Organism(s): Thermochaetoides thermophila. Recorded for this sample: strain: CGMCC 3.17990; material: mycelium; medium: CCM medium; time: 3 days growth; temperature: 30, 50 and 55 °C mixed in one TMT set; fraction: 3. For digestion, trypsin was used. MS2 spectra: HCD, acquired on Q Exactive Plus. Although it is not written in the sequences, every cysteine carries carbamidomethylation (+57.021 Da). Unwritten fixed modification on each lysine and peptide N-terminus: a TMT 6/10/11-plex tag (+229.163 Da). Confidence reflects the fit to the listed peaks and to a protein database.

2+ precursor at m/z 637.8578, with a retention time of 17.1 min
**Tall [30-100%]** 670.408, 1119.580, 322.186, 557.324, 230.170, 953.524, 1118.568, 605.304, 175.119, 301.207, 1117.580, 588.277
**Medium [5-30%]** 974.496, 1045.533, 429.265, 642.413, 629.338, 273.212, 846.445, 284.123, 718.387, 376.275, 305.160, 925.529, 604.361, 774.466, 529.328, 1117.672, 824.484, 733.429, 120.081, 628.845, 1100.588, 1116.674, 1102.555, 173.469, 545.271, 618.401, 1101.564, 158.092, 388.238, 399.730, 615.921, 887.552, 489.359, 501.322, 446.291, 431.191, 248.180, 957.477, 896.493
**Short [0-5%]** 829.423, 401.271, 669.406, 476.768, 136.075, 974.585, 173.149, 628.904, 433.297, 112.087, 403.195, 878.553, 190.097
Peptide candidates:
1. AQQLPGEFR (prob. 0.99)
Molecular formula: C54[13C]4H92N15[15N]O16 | Calculated mass: 1273.6982 Da | Explained intensity: 66% | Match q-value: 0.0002 | From protein: Eukaryotic translation initiation factor 5-like protein (CTHT_0024540, G0S5E7) | Taxon: Chaetomium thermophilum | Order not shown by the fragments: P5-G6
Peak labels: 175.119 y1 +R, 322.186 y2 +F, 605.304 y5 +PGE, 718.387 y6 +L, 846.445 y7 +Q, 974.496 y8 +Q, 301.207 b1 +A, 429.265 b2 +Q, 557.324 b3 +Q, 670.408 b4 +L, 824.484 b6 +PG, 953.524 b7 +E, 1100.588 b8 +F, 158.092 y1-NH3, 305.160 y2-NH3, 588.277 y5-NH3, 829.423 y7-NH3, 957.477 y8-NH3, 273.212 a1, 401.271 a2, 529.328 a3, 642.413 a4, 925.529 a7, 628.845 p-H2O++, 629.338 p-NH3++, 284.123 int. PGE, 431.191 int. PGEF, 112.087 imm(R-NH3), 120.081 imm(F), 230.170 tag ion
Likely co-fragmented peptide: ASLGLGNGK/2 at m/z 637.89, with 376.275 y1, 388.238 b2, 433.297 y2, 501.322 b3, 604.361 y4, 774.466 y6, 887.552 y7, 974.585 y8